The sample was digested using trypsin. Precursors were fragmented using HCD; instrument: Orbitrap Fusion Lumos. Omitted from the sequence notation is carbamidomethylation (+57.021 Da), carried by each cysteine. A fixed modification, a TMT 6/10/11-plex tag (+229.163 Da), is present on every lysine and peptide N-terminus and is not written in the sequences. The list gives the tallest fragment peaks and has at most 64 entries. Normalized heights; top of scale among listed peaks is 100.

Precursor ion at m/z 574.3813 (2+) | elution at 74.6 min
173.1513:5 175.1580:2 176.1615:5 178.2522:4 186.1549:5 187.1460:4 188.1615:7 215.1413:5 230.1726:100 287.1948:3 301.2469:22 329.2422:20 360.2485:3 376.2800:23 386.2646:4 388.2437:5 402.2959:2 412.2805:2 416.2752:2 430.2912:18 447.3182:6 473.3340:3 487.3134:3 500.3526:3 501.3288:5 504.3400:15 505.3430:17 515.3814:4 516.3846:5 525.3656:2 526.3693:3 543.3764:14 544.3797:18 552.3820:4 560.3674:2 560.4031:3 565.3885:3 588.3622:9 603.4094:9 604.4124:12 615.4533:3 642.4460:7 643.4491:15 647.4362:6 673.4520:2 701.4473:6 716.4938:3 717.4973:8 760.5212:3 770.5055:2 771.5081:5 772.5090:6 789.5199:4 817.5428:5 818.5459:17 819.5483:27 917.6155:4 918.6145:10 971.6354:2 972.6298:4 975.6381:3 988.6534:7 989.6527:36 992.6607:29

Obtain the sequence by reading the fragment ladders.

A neutral mass of 1146.748 Da follows from the precursor at m/z 574.3813 with charge 2+.

Start at 19.018 (water plus a proton) and follow the y series from the C-terminus:
y1 376.2800: +357.2622 = K(+229.16)
y2 447.3182: +71.0382 = A
y3 560.4031: +113.0849 = L/I
y4 647.4362: +87.0331 = S
y5 760.5212: +113.0850 = L/I
Spacing between the final y ion and MH+: 387.23 = possibly A + S, or G + T, after taking off the terminal +229.16

With a proton (1.007) as the starting point, the b ladder from the N-terminus reads:
b1 287.1948: +286.1875 = G with the terminal +229.16
b2 388.2437: +101.0489 = T
b3 501.3288: +113.0851 = L/I
b4 588.3622: +87.0334 = S
b5 701.4473: +113.0851 = L/I
From the end of the b ladder to the whole peptide (MH+, less water): 428.30 = possibly A + K(+229.16)

It matches GTLSLAK, which is 1146.738 Da by calculation. The steps do not tell L from I, so the letters chosen there are not shown by the ladders.

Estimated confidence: 99%
What each peak is: 230.17 -> cleaved tag, 287.19 -> b1, 360.25 -> a2, 376.28 -> y1, 388.24 -> b2, 430.29 -> y2-NH3, 447.32 -> y2, 473.33 -> a3, 501.33 -> b3, 543.38 -> y3-NH3, 560.37 -> a4, 560.40 -> y3, 588.36 -> b4, 647.44 -> y4, 673.45 -> a5, 701.45 -> b5, 760.52 -> y5